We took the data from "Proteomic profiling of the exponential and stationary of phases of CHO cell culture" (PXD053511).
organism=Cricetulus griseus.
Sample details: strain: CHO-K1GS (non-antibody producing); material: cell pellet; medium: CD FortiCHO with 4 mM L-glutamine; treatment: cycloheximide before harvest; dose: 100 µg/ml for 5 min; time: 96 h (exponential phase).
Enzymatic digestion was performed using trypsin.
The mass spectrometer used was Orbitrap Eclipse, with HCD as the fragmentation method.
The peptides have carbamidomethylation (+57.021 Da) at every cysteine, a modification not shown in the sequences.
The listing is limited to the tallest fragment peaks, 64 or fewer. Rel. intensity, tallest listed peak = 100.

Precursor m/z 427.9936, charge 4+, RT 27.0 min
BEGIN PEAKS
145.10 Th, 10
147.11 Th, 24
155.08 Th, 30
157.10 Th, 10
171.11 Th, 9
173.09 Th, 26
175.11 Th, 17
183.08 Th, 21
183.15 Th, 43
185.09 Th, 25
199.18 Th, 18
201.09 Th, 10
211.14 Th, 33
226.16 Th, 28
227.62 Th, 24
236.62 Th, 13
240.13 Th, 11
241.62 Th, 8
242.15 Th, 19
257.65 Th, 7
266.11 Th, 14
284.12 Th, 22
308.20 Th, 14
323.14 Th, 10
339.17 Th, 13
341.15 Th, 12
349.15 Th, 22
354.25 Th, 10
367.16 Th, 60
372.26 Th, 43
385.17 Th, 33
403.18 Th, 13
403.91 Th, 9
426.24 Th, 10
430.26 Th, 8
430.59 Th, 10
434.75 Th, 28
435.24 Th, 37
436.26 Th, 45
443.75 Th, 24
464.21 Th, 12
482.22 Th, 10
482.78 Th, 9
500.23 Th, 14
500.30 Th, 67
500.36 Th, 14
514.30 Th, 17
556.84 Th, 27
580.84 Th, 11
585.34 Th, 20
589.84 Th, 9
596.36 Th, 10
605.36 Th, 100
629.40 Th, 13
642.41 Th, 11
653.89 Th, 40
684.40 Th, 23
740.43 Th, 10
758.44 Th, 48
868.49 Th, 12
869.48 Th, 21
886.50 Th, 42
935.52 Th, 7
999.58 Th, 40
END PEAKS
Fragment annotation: 147.11 [y1 +K], 372.26 [y3 +PK], 500.36 [y4 +K], 629.40 [y5 +E], 758.44 [y6 +E], 886.50 [y7 +Q], 443.75 [y7²⁺], 999.58 [y8 +I], 500.30 [y8²⁺], 556.84 [y9²⁺ +I], 605.36 [y10²⁺ +P], 403.91 [y10³⁺], 653.89 [y11²⁺ +P], 436.26 [y11³⁺], 201.09 [b2 +EA], 403.18 [b4 +TT], 500.23 [b5 +P], 354.25 [y3-H2O], 740.43 [y6-H2O], 868.49 [y7-H2O], 869.48 [y7-NH3], 434.75 [y7-H2O²⁺], 435.24 [y7-NH3²⁺], 596.36 [y10-H2O²⁺], 183.08 [b2-H2O], 284.12 [b3-H2O], 385.17 [b4-H2O], 482.22 [b5-H2O], 173.09 [a2], 183.15 [int PI-CO], 211.14 [int PI], 226.16 [int KP], 242.15 [int IQ], 308.20 [int PPI]
Candidates, best first:
  EATTPPIIQEEKPKK, probability 0.99
Chemical formula: C76H129N19O25
Matched intensity: 67%
Bonds covered: 11 of 14
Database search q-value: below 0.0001
Order taken from the database: E1-A2, P13-K14